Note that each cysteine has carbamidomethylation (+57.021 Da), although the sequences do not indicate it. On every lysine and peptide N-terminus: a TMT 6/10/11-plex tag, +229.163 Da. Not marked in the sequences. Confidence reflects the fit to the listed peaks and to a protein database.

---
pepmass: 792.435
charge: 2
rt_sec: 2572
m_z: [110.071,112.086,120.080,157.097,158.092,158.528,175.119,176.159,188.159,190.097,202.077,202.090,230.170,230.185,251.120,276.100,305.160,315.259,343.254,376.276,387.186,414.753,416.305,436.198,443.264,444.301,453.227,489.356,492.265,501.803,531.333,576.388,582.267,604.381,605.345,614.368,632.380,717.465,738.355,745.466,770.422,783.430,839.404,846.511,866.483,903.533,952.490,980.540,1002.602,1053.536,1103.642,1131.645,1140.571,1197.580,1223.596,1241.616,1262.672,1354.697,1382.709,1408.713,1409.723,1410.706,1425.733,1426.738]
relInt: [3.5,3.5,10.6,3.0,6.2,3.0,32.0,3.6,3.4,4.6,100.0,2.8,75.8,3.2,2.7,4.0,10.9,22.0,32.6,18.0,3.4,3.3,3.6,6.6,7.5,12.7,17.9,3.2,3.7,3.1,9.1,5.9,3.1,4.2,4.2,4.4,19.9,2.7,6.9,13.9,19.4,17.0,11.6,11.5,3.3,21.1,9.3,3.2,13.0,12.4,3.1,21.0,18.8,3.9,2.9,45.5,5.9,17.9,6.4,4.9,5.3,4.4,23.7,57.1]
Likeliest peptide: LTSTITGVEMFR
Posterior probability: 99%
Mods: only the fixed ones
Calculated mass: 1582.8592 Da
Share of listed intensity explained: 60%
Bond coverage: 11 of 11
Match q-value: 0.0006
Measured neutral mass: 1582.855 Da
Fragment assignments:
- tag ion, 230.170
- y11+, 1241.616
- b1+, 343.254
- y1+, 175.119
- a1+, 315.259
- b7+, 903.533
- b9+, 1131.645
- b4+, 632.380
- y10+, 1140.571
- y3+, 453.227
- precursor-H2O++, 783.430
- b5+, 745.466
- b8+, 1002.602
- b2+, 444.301
- y9+, 1053.536
- y7+, 839.404
- b6+, 846.511
- y2-NH3+, 305.160
- imm F, 120.080
- y8+, 952.490
- b3+, 531.333
- y6+, 738.355
- y3-NH3+, 436.198
- y1-NH3+, 158.092
- b10+, 1262.672
- b4-H2O+, 614.368
- a4+, 604.381
- a2+, 416.305
- imm R-NH3, 112.086
- int. TGVE, 387.186
- y4+, 582.267
- a9+, 1103.642
- int. GV, 157.097
- y11-H2O+, 1223.596
- a5+, 717.465

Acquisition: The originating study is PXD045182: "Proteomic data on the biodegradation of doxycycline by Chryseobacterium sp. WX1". The sample was taken from Chryseobacterium sp. P567. Sample conditions: strain: WX1; material: cells; time: 24 h; medium: doxycycline degradation medium. Protease for the digest: trypsin. Setup: Orbitrap Exploris 480, HCD.